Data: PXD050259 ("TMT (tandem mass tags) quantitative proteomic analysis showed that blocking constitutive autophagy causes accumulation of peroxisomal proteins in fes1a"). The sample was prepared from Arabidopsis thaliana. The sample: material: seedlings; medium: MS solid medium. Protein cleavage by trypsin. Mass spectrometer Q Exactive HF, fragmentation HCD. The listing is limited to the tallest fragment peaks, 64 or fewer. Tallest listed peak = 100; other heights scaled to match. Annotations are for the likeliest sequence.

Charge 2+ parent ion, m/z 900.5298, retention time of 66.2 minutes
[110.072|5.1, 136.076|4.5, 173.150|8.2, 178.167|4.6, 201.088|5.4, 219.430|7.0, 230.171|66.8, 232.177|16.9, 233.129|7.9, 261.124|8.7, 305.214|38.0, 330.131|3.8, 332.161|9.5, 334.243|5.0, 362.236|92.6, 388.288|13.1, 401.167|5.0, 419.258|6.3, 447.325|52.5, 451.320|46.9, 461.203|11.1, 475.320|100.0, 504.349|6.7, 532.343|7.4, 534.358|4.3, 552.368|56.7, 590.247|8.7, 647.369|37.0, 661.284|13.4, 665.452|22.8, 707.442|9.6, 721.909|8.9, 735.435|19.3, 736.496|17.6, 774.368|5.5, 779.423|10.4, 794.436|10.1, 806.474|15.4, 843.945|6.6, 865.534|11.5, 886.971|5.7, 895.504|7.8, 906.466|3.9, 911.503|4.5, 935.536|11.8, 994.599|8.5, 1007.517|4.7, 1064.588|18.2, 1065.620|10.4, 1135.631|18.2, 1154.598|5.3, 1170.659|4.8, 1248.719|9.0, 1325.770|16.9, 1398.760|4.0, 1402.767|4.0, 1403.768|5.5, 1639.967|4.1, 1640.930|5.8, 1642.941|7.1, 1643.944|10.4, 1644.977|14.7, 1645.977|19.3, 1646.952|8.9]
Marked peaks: 451.320: y1 +K[TMTpro] | 552.368: y2 +T | 665.452: y3 +I | 736.496: y4 +A | 865.534: y5 +E | 1065.620: y7 +AE | 362.236: b1 +[TMTpro]-G | 475.320: b2 +L | 735.435: b4 +PY | 806.474: b5 +A | 534.358: y2-18 | 334.243: a1 | 447.325: a2 | 707.442: a4 | 201.088: int(AE) | 233.129: int(PY-28) | 261.124: int(PY) | 330.131: int(AEE) | 332.161: int(PYA) | 401.167: int(AEEA) | 461.203: int(PYAE) | 590.247: int(PYAEE) | 661.284: int(PYAEEA) | 136.076: imm(Y) | 305.214: whole tag
Hits:
#1 [TMTpro]-GLPYAEEAITK[TMTpro] (prob. 90%)
Modified residues: a TMTpro tag on the N-terminus and a TMTpro tag on K11
Elemental formula: C70[13C]14H136N14[15N]4O24
Calculated mass: 1799.0326 Da
Precursor mass error: +6.9 ppm
Share of listed intensity explained: 58%
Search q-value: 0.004